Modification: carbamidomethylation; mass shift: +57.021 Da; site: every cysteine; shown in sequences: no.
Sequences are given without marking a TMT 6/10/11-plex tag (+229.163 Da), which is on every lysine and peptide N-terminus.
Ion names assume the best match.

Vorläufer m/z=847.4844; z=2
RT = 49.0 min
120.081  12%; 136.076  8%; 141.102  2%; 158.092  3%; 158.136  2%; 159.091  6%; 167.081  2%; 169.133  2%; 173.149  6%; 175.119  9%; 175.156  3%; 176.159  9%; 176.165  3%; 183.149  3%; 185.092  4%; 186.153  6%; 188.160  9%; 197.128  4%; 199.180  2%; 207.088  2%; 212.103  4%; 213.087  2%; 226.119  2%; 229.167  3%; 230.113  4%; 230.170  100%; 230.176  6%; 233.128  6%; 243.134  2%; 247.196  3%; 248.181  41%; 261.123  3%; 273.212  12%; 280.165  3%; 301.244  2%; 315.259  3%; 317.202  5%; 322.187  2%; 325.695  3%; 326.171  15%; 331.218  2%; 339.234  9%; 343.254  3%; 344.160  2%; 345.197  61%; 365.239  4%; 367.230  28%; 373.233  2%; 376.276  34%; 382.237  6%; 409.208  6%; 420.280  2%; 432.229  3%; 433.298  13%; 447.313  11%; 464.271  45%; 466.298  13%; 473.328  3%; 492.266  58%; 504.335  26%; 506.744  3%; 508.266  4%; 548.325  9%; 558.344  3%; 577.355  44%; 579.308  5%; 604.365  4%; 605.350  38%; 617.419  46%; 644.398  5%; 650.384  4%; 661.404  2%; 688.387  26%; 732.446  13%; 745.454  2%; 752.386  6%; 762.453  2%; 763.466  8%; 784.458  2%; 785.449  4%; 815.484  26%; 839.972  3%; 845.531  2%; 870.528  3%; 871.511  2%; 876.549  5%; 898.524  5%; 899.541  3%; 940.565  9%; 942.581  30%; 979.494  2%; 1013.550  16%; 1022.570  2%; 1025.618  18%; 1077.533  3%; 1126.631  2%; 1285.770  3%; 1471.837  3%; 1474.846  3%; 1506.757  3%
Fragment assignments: tag ion (230.170), b1 (345.197), b2 (492.266), y4 (617.419), a2 (464.271), a3 (577.355), b3 (605.350), y1 (376.276), y7 (942.581), precursor-64^2+ (815.484), y3 (504.335), b4-64 (688.387), y8-64 (1025.618), b7-64 (1013.550), int. PLD (326.171), y5 (732.446), imm. F (120.081), y2 (447.313), b4 (752.386), a1 (317.202), b6-64 (898.524), y10-64 (1285.770), b8-64 (1126.631), y6 (845.531)
Call: DFIM(+15.99)PLDLGAK 99%
Calculated monoisotopic mass: 1692.9526 Da; Share of listed intensity explained: 63%; Backbone bonds with an ion: 10 of 10; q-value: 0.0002; Source protein: D-2-hydroxyglutarate dehydrogenase, mitochondrial (D2hgdh, P84850); Protein positions: 199-209; Taxon: Rattus norvegicus

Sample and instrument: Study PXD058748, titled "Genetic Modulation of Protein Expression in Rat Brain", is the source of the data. The sample was obtained from Rattus norvegicus. Sample details: material: whole brain. The protein sample was treated with trypsin for digestion. Which instrument and fragmentation? Orbitrap Fusion and HCD.